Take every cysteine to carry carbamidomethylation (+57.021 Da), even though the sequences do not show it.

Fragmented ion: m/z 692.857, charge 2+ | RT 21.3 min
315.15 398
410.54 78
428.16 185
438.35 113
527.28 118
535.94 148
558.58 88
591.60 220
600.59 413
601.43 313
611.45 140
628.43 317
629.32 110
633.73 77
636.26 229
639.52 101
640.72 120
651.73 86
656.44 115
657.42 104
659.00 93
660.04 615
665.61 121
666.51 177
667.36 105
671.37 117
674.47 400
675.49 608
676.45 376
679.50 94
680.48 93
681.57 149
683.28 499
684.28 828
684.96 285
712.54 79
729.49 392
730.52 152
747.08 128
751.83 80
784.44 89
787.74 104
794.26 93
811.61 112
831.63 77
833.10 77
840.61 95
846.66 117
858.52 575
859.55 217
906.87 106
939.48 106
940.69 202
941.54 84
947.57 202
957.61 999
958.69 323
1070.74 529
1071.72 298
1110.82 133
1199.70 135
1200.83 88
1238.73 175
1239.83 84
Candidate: NAEIVEKYYQK [almost certain, 99%]
Elemental formula: C63H97N15O20
Calculated mass: 1383.7034 Da
Matched intensity: 50%
Backbone bonds with an ion: 8 of 10
From protein: Isoleucine--tRNA ligase (ileS, Q45477)
Species: Bacillus subtilis
Precursor neutral mass: 1383.699 Da
Order taken from the database: N1-A2, Y9-Q10
What each peak is:
315.15 b3
428.16 b4
438.35 y3
527.28 b5
535.94 y8++
600.59 y9++
601.43 y4
656.44 b6
684.28 prec-H2O++
712.54 y5-NH3
729.49 y5
730.52 y5 iso1
784.44 b7
858.52 y6
859.55 y6 iso1
947.57 b8
957.61 y7
958.69 y7 iso1
1070.74 y8
1071.72 y8 iso1
1199.70 y9
1200.83 y9 iso1
1238.73 b10
1239.83 b10 iso1

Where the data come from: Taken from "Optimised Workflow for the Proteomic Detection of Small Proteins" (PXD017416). The sample analysed here came from Bacillus subtilis subsp. subtilis str. 168. Sample conditions: strain: 168 trp+; material: cells (intracellular proteins); extract: Arg-C digest; method: LTQ Orbitrap Elite, CID. Fragmentation type: CID. Low-resolution MS/MS; allow 0.5 m/z on fragment masses.